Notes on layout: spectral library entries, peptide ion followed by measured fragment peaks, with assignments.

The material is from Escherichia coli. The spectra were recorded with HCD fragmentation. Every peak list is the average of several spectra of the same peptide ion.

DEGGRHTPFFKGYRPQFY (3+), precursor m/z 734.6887
175.120 ... 72
182.083 ... 77 <y1>
203.123 ... 102
217.084 ... 100 <a2>
217.137 ... 84 <internal PF-CO>
245.130 ... 91 <internal PF>
258.110 ... 179
263.071 ... 63
276.171 ... 145 <internal FK>
329.151 ... 59 <y2>
377.166 ... 95 <b7++>
403.684 ... 154
478.248 ... 61
485.234 ... 174
499.232 ... 245 <b9++>
529.779 ... 132 <y8++>
558.769 ... 116
572.768 ... 96 <b10++>
603.316 ... 58 <y9++>
607.291 ... 88
611.331 ... 156
612.332 ... 158
636.815 ... 122 <b11++>
652.281 ... 66 <b6>
653.335 ... 59 <y16+++>
665.003 ... 69
665.333 ... 145 <b12++>
670.408 ... 93
674.335 ... 64
696.352 ... 117 <y17+++>
702.370 ... 128
709.307 ... 190
710.321 ... 67
720.368 ... 120
725.375 ... 183 <y11++>
726.368 ... 71
728.694 ... 122 <p-H2O+++>
729.023 ... 225 <p-NH3+++>
753.332 ... 190 <b7>
782.437 ... 63
783.438 ... 64
835.405 ... 117
853.477 ... 99
854.480 ... 129
873.434 ... 128 <y6>
906.439 ... 69
915.453 ... 58
930.454 ... 999 <y7>
937.466 ... 75 <b16++>
963.463 ... 250
969.463 ... 76 <a9>
979.477 ... 187
979.999 ... 96
997.466 ... 183 <b9>
998.456 ... 73 <b9 iso1>
1036.515 ... 55
1058.551 ... 369 <y8>
1064.512 ... 186
1080.507 ... 70
1116.533 ... 87 <a10>
1144.527 ... 140 <b10>
1205.620 ... 206 <y9>
1238.578 ... 96
1449.729 ... 62 <y11>
How sure: 0.99

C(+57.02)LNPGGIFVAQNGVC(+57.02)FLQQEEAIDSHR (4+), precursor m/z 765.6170
219.149 ... 171 <internal FV-CO>
226.118 ... 63
229.118 ... 123 <internal ID>
242.150 ... 69 <internal LQ>
243.109 ... 102 <internal QN>
246.127 ... 616 <a2>
247.144 ... 115 <internal FV>
258.108 ... 189 <internal QE>
268.165 ... 55
271.140 ... 154 <internal NGV>
274.122 ... 386 <b2>
280.111 ... 165 <internal C(+57.02)F-CO>
297.192 ... 144
301.785 ... 876
308.106 ... 226 <internal C(+57.02)F>
310.176 ... 121
312.177 ... 111 <y2>
317.127 ... 86 <internal GVC(+57.02)>
382.172 ... 84
388.165 ... 466 <b3>
399.210 ... 640 <y3>
412.183 ... 90
421.190 ... 131 <internal C(+57.02)FL>
472.255 ... 196 <internal PGGIF>
482.260 ... 198
514.237 ... 605 <y4>
571.323 ... 111 <internal PGGIFV>
582.234 ... 101 <b6-NH3>
599.260 ... 392 <b6>
627.320 ... 270 <y5>
657.393 ... 711
695.318 ... 319 <b7-NH3>
698.358 ... 389 <y6>
712.344 ... 999 <b7>
723.402 ... 251
770.477 ... 130
780.424 ... 975
816.874 ... 88 <y13++>
827.400 ... 374 <y7>
842.385 ... 263 <b8-NH3>
859.412 ... 787 <b8>
893.508 ... 216
941.464 ... 96
956.442 ... 466 <y8>
958.476 ... 167 <b9>
980.541 ... 463
1067.477 ... 119 <y9-NH3>
1084.501 ... 561 <y9>
1088.446 ... 219
1093.618 ... 146
1194.546 ... 79 <y10-H2O>
1195.536 ... 179 <y10-NH3>
1201.530 ... 154
1212.560 ... 526 <y10>
1325.642 ... 313 <y11>
1472.708 ... 169 <y12>
1632.740 ... 249 <y13>
How sure: 0.99

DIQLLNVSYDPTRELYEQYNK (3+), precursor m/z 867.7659
183.112 ... 41
186.123 ... 45 <internal NV-CO>
197.128 ... 68
201.123 ... 999 <a2>
213.752 ... 189
213.768 ... 257
213.777 ... 128
213.786 ... 88
213.795 ... 48
213.804 ... 32
214.118 ... 48 <internal NV>
214.154 ... 110
216.098 ... 33
227.175 ... 39 <internal LL>
228.134 ... 115 <internal LN>
229.118 ... 380 <b2>
243.133 ... 38 <internal EL>
244.128 ... 46 <y2-NH3>
246.144 ... 64
258.108 ... 39 <internal EQ>
261.156 ... 212 <y2>
266.150 ... 38
270.143 ... 33
301.186 ... 32
301.772 ... 165
301.795 ... 175
327.202 ... 38 <internal LNV>
349.187 ... 47
357.176 ... 780 <b3>
358.207 ... 38
383.230 ... 34
424.217 ... 157 <y3>
452.249 ... 38 <b4-H2O>
470.262 ... 258 <b4>
497.693 ... 40
497.776 ... 176
535.252 ... 39 <y4-NH3>
552.277 ... 41 <y4>
601.328 ... 113
605.376 ... 148
681.317 ... 39 <y5>
720.861 ... 57 <y11++>
748.395 ... 63
755.394 ... 35
811.363 ... 32
844.379 ... 35 <y6>
861.479 ... 59
903.920 ... 63
919.926 ... 34
938.570 ... 35
953.456 ... 38
1009.973 ... 123 <y16++>
1067.015 ... 67
1089.548 ... 34 <b18++>
1123.052 ... 33 <y18++>
1173.553 ... 43
1289.643 ... 44
1344.683 ... 33
1385.044 ... 47
1440.689 ... 116 <y11>
1805.855 ... 44 <y14>
1959.245 ... 35
1991.071 ... 147
2310.280 ... 41
How sure: 0.99

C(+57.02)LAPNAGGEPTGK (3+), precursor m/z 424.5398
120.081 ... 100
129.066 ... 58
129.102 ... 999 <y1-H2O>
130.087 ... 277 <y1-NH3>
133.043 ... 155 <a1>
136.076 ... 176
141.066 ... 70
143.118 ... 76
147.113 ... 437 <y1>
157.134 ... 751
159.077 ... 70
171.113 ... 109
175.119 ... 275
181.097 ... 51
183.113 ... 53
184.109 ... 55
185.128 ... 220
186.123 ... 104 <y2-H2O>
187.071 ... 85
199.108 ... 78
201.621 ... 75 <y4++>
203.122 ... 95
204.135 ... 345 <y2>
212.102 ... 174
218.150 ... 79
226.119 ... 119
234.145 ... 80
238.119 ... 136
244.094 ... 67 <internal GGE>
244.130 ... 70
246.127 ... 279 <a2>
250.163 ... 82
251.150 ... 53
260.197 ... 68
269.127 ... 51
274.120 ... 280 <b2>
291.638 ... 299
297.156 ... 87
301.188 ... 85
305.183 ... 196 <y3>
315.130 ... 86 <internal AGGE>
315.167 ... 90
323.135 ... 54
345.159 ... 802 <b3>
384.225 ... 148 <y4-H2O>
402.235 ... 747 <y4>
419.240 ... 413
454.206 ... 63
513.268 ... 79 <y5-H2O>
521.250 ... 67
527.255 ... 51
547.335 ... 327
555.253 ... 74
556.256 ... 168 <b5>
588.300 ... 130 <y6>
591.318 ... 66
601.370 ... 56
603.344 ... 66
604.341 ... 85
605.344 ... 115
645.323 ... 255 <y7>
661.353 ... 62
662.359 ... 510
733.400 ... 183
How sure: 0.99